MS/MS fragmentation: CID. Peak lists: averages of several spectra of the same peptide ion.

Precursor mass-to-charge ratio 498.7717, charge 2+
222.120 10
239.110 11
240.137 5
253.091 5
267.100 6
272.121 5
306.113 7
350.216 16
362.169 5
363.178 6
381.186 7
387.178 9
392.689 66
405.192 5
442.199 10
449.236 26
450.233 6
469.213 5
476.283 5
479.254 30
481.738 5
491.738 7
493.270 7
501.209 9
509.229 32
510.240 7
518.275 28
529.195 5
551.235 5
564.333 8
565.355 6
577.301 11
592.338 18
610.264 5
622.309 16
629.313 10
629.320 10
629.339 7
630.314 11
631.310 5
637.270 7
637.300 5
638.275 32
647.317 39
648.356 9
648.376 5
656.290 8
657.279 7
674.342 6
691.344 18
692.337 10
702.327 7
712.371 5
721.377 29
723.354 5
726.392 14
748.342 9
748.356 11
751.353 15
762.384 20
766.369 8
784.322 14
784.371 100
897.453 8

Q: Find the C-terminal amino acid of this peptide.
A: Lysine, symbol K.

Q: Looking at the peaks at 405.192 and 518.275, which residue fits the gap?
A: The gap is 113.083, which matches leucine or isoleucine (L/I), residue mass 113.084.

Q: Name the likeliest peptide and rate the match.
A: VLHEIEEK
Certainty: 0.99

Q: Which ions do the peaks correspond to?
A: 405.192 -> y3, 518.275 -> y4, 647.317 -> y5, 784.371 -> y6, 392.689 -> y6^2, 897.453 -> y7, 449.236 -> y7^2, 350.216 -> b3, 479.254 -> b4, 592.338 -> b5, 721.377 -> b6, 387.178 -> y3-18, 766.369 -> y6-18, 239.110 -> internal-HE-28, 267.100 -> internal-HE, 493.270 -> internal-LHEI, 501.209 -> internal-EIEE, 509.229 -> internal-HEIE, 510.240 -> internal-HEIE M+1